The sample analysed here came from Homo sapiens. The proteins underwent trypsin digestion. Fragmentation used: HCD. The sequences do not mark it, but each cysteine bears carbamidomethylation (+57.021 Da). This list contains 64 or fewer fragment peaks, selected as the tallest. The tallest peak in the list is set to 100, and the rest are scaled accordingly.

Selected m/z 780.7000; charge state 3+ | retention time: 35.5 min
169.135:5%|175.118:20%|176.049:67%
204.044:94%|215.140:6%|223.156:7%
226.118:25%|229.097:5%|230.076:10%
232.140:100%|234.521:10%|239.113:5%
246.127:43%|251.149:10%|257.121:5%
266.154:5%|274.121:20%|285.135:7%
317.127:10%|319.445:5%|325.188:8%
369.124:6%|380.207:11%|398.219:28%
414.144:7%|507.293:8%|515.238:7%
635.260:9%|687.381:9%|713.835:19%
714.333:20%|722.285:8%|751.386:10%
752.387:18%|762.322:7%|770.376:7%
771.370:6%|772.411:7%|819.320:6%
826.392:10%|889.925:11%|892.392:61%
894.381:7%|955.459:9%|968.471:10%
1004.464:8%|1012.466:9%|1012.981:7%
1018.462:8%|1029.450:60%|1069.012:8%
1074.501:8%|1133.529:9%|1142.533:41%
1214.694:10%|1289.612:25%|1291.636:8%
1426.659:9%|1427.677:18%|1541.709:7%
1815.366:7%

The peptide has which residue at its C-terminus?
Residue: arginine (R).

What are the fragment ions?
{"175.118": "y1 +R", "232.140": "y2 +G", "635.260": "y5 +CQD", "722.285": "y6 +S", "892.392": "y8 +IG", "1029.450": "y9 +H", "1142.533": "y10 +L", "1289.612": "y11 +F", "1426.659": "y12 +H", "713.835": "y12^2+", "770.376": "y13^2+ +L", "955.459": "y16^2+ +NQQ", "1069.012": "y18^2+ +LN", "204.044": "b1 +(carb)-C", "317.127": "b2 +L", "889.925": "y15-17^2+", "414.144": "b3-17", "176.049": "a1", "223.156": "internal LH-28", "251.149": "internal LH", "257.121": "internal QQ", "285.135": "internal HF", "398.219": "internal LHF", "714.333": "y12^2+ isotope"}

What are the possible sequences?
(carb)-CLNNQQLHFLHIGSCQDGR
Posterior probability: 90%

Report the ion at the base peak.
The ion observed at m/z 232.140 is y2. It represents the last 2 residues (GR), charge 1+.

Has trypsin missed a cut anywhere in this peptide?
Zero.

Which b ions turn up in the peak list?
b1 and b2.

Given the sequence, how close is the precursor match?
Theoretical m/z 780.6955; mass error +5.7 ppm.